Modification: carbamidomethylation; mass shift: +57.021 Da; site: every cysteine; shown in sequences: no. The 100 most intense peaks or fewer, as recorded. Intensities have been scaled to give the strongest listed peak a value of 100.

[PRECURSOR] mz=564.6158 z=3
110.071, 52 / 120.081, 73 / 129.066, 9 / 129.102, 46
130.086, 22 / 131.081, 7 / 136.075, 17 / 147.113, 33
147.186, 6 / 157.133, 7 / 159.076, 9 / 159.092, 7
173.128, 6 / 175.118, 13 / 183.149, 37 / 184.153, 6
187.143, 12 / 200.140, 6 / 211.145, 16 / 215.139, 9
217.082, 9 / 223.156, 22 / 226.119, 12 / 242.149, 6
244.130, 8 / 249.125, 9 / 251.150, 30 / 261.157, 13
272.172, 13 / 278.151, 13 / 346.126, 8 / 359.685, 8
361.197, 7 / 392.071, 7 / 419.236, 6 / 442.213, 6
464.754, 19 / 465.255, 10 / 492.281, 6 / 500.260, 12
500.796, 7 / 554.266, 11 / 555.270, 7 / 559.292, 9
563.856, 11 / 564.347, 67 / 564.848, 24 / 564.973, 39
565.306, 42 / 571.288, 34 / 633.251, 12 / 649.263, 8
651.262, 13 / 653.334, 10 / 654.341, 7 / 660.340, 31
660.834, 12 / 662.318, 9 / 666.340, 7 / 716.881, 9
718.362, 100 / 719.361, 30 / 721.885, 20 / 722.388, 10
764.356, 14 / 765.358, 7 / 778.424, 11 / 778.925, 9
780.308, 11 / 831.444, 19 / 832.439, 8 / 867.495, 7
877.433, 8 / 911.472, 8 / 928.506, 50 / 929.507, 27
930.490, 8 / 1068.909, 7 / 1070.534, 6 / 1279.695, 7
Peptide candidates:
1. ASSEEFIPIFANNPR, 0.99
Theoretical neutral mass: 1690.8315 Da
Matched intensity: 42%
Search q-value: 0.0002
Organism: Mus musculus
Residues whose order the peaks leave open: A1-S2, S3-F6
Peak annotations: 120.081: imm F, 131.081: a2, 159.076: b2, 175.118: y1, 183.149: int(IP-CO), 184.153: int(IP-CO) 13C, 211.145: int(IP), 217.082: int(SE), 261.157: int(FI), 272.172: y2, 346.126: int(SEE), 359.685: y6++, 464.754: y8++, 465.255: y8++ 13C, 500.260: y4, 554.266: y5-NH3, 555.270: y5-NH3 13C, 571.288: y5, 633.251: b6-H2O, 651.262: b6, 718.362: y6, 719.361: y6 13C, 831.444: y7, 911.472: y8-NH3, 928.506: y8, 929.507: y8 13C

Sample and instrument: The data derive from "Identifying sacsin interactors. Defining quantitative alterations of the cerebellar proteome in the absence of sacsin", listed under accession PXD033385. The study's record names Homo sapiens and Mus musculus. Experimental condition: strain: C57BL/6; material: cerebellum; genotype: wild type; extract: whole tissue lysate (8 M urea); method: Orbitrap Exploris 480. Protease for the digest: trypsin. Note that fragmentation was by HCD.